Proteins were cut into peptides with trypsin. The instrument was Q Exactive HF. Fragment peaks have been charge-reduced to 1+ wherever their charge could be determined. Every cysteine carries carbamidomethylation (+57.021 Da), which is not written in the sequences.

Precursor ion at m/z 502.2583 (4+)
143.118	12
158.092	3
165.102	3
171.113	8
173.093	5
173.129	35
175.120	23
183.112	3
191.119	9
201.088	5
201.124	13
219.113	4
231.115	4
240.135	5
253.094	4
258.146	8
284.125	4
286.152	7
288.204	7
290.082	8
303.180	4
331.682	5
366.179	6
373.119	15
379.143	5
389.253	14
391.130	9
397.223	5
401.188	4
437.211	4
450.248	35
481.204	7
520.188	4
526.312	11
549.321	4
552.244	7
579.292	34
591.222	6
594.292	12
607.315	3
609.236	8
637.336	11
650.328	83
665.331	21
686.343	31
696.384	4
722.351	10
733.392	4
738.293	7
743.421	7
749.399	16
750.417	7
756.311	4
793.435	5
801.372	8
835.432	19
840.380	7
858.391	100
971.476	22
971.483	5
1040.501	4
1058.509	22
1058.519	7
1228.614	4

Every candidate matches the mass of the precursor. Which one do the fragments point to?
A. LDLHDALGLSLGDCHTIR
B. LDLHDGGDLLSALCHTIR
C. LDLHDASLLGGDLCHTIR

A. Matches (b and y ions) = 15 for A, 7 for B and 9 for C.

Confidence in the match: 0.99
Identified fragments: 858.391 y7, 686.343 y5, 175.120 y1, 971.476 y8, 1058.509 y9, 665.331 b6, 835.432 b8, 389.253 y3, 201.124 a2, 594.292 b5, 143.118 int LG-CO, 526.312 y4, 637.336 a6, 801.372 y6, 171.113 int LG, 258.146 int GLS, 481.204 int DLHD, 840.380 y7-H2O, 288.204 y2, 366.179 int DLH, 240.135 b4 2+, 253.094 int HD, 1228.614 y11, 401.188 y6 2+, 1040.501 y9-H2O, 158.092 y1-NH3